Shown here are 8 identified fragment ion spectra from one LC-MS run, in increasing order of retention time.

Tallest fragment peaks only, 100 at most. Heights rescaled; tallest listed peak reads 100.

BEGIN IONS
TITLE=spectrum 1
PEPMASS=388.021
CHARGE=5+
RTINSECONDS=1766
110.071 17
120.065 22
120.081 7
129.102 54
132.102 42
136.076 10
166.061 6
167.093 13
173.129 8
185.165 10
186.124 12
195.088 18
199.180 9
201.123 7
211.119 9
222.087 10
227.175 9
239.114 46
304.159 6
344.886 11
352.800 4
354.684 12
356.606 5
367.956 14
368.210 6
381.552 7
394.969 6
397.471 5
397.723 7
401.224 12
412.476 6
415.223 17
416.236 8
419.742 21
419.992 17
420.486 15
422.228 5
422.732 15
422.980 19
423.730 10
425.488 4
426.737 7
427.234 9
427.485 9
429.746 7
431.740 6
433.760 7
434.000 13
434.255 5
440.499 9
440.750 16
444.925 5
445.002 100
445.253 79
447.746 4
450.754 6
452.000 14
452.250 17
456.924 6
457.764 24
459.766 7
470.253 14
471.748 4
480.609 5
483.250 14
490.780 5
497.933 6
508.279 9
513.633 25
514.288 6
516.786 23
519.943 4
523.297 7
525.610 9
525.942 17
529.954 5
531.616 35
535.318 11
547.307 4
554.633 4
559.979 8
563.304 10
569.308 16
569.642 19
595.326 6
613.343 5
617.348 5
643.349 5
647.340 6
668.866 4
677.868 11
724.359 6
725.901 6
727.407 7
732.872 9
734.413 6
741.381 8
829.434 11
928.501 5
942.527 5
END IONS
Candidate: THGKFHGTVKAENGKLVI (0.99)
What each peak is:
- 132.10: y1
- 239.11: b2
- 354.68: b6 2+
- 483.25: b9 2+
- 647.34: b12 2+
- 732.87: b14 2+
- 531.62: b15 3+
- 569.31: b16 3+
- 724.36: b14-NH3 2+
- 211.12: a2
- 110.07: immonium H
- 120.08: immonium F
- 569.64: b16 3+ iso1

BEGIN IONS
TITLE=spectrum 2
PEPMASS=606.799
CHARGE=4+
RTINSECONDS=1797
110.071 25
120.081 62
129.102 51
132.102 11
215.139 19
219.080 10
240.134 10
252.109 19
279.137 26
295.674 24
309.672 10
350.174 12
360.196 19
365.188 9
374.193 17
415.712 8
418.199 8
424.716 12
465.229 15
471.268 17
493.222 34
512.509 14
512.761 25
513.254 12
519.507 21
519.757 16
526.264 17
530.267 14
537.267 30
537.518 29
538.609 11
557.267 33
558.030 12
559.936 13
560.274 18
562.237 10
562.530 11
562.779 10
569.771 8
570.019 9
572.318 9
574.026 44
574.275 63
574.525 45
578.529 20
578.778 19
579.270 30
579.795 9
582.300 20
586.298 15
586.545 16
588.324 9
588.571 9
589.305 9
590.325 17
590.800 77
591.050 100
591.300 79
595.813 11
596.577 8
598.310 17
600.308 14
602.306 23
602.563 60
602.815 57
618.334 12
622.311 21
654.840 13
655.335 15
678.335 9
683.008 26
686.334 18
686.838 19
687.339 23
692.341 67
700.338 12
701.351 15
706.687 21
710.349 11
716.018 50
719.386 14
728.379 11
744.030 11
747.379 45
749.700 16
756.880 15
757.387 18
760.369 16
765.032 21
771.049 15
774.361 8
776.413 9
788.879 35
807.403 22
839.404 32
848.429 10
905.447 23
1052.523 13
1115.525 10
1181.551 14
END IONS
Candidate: RKGEFETGFEKGGQTREHAM(+15.99)L (0.99)
What each peak is:
- 132.10: y1
- 279.14: y2
- 350.17: y3
- 1115.53: y10
- 622.31: y11 2+
- 686.84: y12 2+
- 760.37: y13 2+
- 788.88: y14 2+
- 839.40: y15 2+
- 559.94: y15 3+
- 471.27: b4
- 618.33: b5
- 309.67: b5 2+
- 747.38: b6
- 374.19: b6 2+
- 848.43: b7
- 424.72: b7 2+
- 905.45: b8
- 1052.52: b9
- 1181.55: b10
- 655.34: b11 2+
- 692.34: b18 3+
- 716.02: b19 3+
- 765.03: b20 3+
- 215.14: y2-CH4SO
- 654.84: y12-CH4SO 2+
- 756.88: y14-CH4SO 2+
- 807.40: y15-CH4SO 2+
- 365.19: b6-H2O 2+
- 415.71: b7-H2O 2+
- 719.39: a6
- 590.80: precursor-CH4SO 4+
- 110.07: immonium H
- 120.08: immonium F
- 560.27: y15 3+ iso1
- 591.05: precursor-CH4SO 4+ iso1
- 591.30: precursor-CH4SO 4+ iso2
- 687.34: y12 2+ iso1
- 757.39: y14-CH4SO 2+ iso1

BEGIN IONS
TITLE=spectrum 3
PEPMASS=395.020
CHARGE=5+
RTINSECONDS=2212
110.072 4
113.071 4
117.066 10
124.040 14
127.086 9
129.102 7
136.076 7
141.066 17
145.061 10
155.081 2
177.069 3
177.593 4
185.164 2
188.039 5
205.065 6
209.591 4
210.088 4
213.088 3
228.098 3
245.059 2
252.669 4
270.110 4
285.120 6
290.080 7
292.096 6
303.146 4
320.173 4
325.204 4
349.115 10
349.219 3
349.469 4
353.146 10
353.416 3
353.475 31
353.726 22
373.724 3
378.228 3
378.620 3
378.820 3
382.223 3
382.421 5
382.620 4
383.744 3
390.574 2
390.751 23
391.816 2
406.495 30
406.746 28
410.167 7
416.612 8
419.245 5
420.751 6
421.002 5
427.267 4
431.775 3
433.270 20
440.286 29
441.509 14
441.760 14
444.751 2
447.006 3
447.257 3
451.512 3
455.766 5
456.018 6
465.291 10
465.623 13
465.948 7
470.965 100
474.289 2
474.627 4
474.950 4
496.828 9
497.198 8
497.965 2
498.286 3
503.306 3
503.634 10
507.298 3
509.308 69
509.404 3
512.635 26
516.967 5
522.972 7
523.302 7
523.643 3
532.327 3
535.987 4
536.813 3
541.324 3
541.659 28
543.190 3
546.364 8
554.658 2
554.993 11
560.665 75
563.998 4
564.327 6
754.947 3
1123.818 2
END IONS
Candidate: SGM(+15.99)GPDYRVLVHRARKL (0.99)
What each peak is:
- 390.75: y6 2+
- 440.29: y7 2+
- 496.83: y8 2+
- 546.36: y9 2+
- 416.61: y10 3+
- 470.97: y11 3+
- 509.31: y12 3+
- 541.66: y13 3+
- 560.67: y14 3+
- 145.06: b2
- 292.10: b3
- 349.12: b4
- 431.78: y7-NH3 2+
- 754.95: y12-NH3 2+
- 228.10: b3-CH4SO
- 285.12: b4-CH4SO
- 497.20: b6-CH4SO
- 543.19: b6-H2O
- 117.07: a2
- 382.22: precursor-CH4SO 5+
- 127.09: GP-CO internal
- 155.08: GP internal
- 177.07: GM(+15.99)-CO internal
- 205.07: GM(+15.99) internal
- 213.09: PD internal
- 270.11: GPD internal
- 320.17: YR internal
- 532.33: YRVL internal
- 110.07: immonium H
- 136.08: immonium Y
- 382.42: precursor-CH4SO 5+ iso1
- 382.62: precursor-CH4SO 5+ iso2

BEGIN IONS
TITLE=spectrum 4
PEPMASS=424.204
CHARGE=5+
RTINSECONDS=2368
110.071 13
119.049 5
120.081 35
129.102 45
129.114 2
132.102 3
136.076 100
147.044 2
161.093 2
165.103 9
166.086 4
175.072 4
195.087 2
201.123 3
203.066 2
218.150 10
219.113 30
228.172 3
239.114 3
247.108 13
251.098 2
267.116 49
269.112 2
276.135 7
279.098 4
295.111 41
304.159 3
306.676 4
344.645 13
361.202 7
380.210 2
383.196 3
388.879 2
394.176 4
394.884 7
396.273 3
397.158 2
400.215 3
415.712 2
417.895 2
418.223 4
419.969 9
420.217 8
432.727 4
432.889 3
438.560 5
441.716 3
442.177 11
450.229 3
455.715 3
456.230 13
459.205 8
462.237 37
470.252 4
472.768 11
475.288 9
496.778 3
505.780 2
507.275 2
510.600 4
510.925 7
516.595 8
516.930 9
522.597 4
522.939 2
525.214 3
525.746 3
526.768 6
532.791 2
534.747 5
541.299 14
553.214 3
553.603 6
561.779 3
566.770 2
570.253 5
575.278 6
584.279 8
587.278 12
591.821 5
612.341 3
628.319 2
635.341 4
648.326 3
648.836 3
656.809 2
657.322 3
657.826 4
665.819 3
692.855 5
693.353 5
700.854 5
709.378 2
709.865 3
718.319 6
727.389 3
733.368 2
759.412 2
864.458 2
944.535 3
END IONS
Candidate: YMFQYDSTHGKFHGTVKA (0.99)
What each peak is:
- 218.15: y2
- 475.29: y5
- 612.34: y6
- 306.68: y6 2+
- 759.41: y7
- 380.21: y7 2+
- 944.54: y9
- 472.77: y9 2+
- 541.30: y10 2+
- 361.20: y10 3+
- 591.82: y11 2+
- 394.88: y11 3+
- 635.34: y12 2+
- 692.86: y13 2+
- 462.24: y13 3+
- 516.60: y14 3+
- 295.11: b2
- 442.18: b3
- 201.12: y2-NH3
- 532.79: y10-NH3 2+
- 553.21: b4-NH3
- 267.12: a2
- 175.07: DS-CO internal
- 195.09: HG internal
- 203.07: DS internal
- 228.17: VK internal
- 239.11: TH internal
- 276.14: FQ internal
- 279.10: YD internal
- 470.25: HGKF internal
- 110.07: immonium H
- 120.08: immonium F
- 136.08: immonium Y
- 516.93: y14 3+ iso1
- 693.35: y13 2+ iso1

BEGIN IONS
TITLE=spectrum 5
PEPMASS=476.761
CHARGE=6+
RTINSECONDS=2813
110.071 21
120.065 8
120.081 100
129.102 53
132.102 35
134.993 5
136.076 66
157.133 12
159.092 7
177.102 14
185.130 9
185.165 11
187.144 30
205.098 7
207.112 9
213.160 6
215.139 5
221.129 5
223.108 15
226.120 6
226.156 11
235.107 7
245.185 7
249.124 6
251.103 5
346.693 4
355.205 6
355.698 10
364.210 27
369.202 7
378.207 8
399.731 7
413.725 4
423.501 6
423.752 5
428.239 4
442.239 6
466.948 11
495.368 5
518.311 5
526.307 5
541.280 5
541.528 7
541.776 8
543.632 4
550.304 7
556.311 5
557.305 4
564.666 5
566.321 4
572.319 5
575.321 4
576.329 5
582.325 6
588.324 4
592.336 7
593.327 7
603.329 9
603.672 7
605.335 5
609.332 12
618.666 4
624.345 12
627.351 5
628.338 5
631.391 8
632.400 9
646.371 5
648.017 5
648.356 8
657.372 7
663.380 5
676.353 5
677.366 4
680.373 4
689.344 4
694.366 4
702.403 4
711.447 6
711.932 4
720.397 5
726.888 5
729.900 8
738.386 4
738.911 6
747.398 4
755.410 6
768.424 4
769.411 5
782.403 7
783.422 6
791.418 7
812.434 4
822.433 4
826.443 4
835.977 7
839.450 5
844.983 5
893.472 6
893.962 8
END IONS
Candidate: KKTFSYAGFEM(+15.99)QPKKYHNPKIALL (0.90)
What each peak is:
- 132.10: y1
- 245.19: y2
- 711.45: y12 2+
- 566.32: y14 3+
- 609.33: y15 3+
- 677.37: y17 3+
- 129.10: b2 2+
- 592.34: b5
- 755.41: b6
- 378.21: b6 2+
- 826.44: b7
- 413.73: b7 2+
- 442.24: b8 2+
- 526.31: y9-NH3 2+
- 575.32: b5-NH3
- 738.39: b6-NH3
- 369.20: b6-H2O 2+
- 110.07: immonium H
- 120.08: immonium F
- 136.08: immonium Y

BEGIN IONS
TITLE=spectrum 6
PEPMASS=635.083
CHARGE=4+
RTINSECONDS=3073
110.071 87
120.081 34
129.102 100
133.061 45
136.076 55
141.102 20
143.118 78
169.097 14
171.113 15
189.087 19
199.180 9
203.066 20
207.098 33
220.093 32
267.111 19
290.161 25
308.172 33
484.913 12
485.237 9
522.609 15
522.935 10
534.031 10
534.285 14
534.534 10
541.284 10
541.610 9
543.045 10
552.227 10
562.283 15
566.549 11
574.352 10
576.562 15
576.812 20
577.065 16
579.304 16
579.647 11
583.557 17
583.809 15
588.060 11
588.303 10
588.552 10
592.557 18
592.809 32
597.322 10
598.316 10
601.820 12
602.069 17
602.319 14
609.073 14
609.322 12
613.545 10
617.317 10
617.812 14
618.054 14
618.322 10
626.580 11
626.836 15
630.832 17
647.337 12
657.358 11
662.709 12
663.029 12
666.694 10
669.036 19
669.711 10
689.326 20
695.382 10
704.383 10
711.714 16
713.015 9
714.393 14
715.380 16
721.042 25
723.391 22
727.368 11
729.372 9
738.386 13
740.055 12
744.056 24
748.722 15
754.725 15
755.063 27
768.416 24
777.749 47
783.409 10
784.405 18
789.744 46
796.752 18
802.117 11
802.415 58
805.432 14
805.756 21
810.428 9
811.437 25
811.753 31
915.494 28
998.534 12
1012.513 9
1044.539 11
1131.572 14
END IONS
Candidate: GIHEDSQNRKKLSELLRYYTS (0.99)
What each peak is:
- 207.10: y2
- 689.33: y5
- 802.42: y6
- 915.49: y7
- 1044.54: y8
- 1131.57: y9
- 744.06: y18 3+
- 789.74: y19 3+
- 592.56: y19 4+
- 171.11: b2
- 308.17: b3
- 647.34: b11 2+
- 541.61: b14 3+
- 579.30: b15 3+
- 669.04: b17 3+
- 723.39: b18 3+
- 777.75: b19 3+
- 811.44: b20 3+
- 189.09: y2-H2O
- 784.41: y6-H2O
- 290.16: b3-H2O
- 738.39: b13-H2O 2+
- 143.12: a2
- 630.83: precursor-NH3 4+
- 110.07: immonium H
- 136.08: immonium Y
- 592.81: y19 4+ iso1

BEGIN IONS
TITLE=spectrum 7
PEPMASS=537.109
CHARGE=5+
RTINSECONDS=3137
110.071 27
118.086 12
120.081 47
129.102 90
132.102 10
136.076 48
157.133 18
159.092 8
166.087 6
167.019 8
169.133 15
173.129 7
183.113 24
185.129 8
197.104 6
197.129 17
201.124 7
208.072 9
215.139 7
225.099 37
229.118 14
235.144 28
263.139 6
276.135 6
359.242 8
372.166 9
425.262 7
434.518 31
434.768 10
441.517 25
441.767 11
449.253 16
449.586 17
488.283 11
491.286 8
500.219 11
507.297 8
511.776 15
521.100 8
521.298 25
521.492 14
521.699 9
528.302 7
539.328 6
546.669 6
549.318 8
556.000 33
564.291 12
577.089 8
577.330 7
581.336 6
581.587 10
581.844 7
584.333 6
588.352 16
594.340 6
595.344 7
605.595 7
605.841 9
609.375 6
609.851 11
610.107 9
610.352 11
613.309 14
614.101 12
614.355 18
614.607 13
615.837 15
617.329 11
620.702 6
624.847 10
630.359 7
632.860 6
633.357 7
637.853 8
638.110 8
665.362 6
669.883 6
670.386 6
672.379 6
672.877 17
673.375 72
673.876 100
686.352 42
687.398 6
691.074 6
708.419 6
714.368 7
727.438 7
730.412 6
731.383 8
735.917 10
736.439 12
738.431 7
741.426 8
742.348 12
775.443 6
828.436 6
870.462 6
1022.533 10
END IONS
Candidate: SHFQIEKLLNKPGLKYKPVTNQV (0.90)
What each peak is:
- 118.09: y1
- 595.34: y10 2+
- 672.38: y12 2+
- 736.44: y13 2+
- 491.29: y13 3+
- 225.10: b2
- 372.17: b3
- 500.22: b4
- 613.31: b5
- 742.35: b6
- 870.46: b7
- 605.84: b10 2+
- 669.88: b11 2+
- 229.12: y2-NH3
- 727.44: y13-H2O 2+
- 197.10: a2
- 488.28: YKPV internal
- 110.07: immonium H
- 120.08: immonium F
- 136.08: immonium Y
- 670.39: b11 2+ iso1

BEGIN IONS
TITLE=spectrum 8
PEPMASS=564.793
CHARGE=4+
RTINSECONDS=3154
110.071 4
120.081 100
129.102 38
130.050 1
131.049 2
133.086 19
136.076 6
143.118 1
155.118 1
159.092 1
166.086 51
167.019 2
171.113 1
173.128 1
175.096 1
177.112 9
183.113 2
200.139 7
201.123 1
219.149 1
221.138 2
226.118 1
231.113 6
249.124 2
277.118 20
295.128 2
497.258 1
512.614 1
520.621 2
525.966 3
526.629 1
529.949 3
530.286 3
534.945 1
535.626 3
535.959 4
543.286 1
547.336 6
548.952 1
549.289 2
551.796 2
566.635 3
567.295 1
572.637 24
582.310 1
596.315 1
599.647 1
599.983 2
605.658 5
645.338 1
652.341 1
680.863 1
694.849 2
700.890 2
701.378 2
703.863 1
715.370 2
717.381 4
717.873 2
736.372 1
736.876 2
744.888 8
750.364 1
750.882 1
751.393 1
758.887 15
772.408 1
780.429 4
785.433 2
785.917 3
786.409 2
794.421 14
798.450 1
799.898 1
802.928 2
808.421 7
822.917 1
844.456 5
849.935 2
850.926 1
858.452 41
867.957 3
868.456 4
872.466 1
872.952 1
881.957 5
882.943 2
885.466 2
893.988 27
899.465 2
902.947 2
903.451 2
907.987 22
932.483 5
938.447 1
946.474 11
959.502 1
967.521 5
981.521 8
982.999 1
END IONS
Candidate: AKSYNEQRIRQNVQVFEF (0.90)
What each peak is:
- 166.09: y1
- 295.13: y2
- 200.14: b2
- 744.89: b12 2+
- 794.42: b13 2+
- 529.95: b13 3+
- 858.45: b14 2+
- 572.64: b14 3+
- 907.99: b15 2+
- 605.66: b15 3+
- 981.52: b16 2+
- 277.12: y2-H2O
- 183.11: b2-NH3
- 736.37: b12-NH3 2+
- 849.94: b14-NH3 2+
- 899.47: b15-NH3 2+
- 120.08: immonium F
- 136.08: immonium Y
- 530.29: b13 3+ iso1
- 736.88: b12-NH3 2+ iso1

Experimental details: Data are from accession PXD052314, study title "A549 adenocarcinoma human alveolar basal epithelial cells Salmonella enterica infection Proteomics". Species listed for the study: Escherichia coli and Homo sapiens. The sample: strain: A549; material: cells. Digestion protocol: none (no protease). Mass spectrometer: Orbitrap Exploris 480. Fragmentation method: HCD.